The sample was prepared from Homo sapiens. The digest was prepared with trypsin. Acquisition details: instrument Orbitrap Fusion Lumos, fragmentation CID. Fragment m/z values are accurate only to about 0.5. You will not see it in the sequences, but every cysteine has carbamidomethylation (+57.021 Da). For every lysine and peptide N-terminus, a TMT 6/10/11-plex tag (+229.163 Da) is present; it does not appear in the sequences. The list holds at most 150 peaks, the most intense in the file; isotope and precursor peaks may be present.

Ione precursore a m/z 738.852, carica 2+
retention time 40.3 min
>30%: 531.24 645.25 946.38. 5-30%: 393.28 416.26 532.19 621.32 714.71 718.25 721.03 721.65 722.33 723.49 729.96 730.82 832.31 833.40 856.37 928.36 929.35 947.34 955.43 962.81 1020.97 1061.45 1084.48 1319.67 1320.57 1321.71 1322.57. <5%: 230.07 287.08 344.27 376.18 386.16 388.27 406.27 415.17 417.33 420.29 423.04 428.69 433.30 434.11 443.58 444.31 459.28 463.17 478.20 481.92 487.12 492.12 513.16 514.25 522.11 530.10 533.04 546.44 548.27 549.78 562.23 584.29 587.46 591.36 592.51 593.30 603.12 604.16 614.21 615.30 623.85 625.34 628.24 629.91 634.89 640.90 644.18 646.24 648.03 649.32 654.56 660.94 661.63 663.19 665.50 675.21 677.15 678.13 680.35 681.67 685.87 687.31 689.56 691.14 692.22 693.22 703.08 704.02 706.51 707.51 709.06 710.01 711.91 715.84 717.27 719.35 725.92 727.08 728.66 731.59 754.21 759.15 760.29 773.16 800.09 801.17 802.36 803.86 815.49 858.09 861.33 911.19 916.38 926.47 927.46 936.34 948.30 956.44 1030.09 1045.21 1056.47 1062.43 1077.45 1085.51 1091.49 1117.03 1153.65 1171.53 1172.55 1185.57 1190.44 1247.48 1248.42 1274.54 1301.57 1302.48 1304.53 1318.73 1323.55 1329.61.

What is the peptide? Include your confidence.
GEDNPNVESMR (confident)

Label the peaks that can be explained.
376.18 y3-NH3
388.27 a2
393.28 y3
416.26 b2
417.33 b2 13C
531.24 b3
532.19 b3 13C
621.32 y5
628.24 b4-NH3
645.25 b4
646.24 b4 13C
717.27 y6-H2O
718.25 y6-NH3
719.35 y6-NH3 13C
729.96 precursor-H2O++
832.31 y7
833.40 y7 13C
856.37 b6
927.46 a7
928.36 y8-H2O
929.35 y8-NH3
946.38 y8
947.34 y8 13C
955.43 b7
956.44 b7 13C
1056.47 a8
1061.45 y9
1062.43 y9 13C
1084.48 b8
1085.51 b8 13C
1171.53 b9
1302.48 b10

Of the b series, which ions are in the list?
b2, b3, b4, b6, b7, b8, b9 and b10.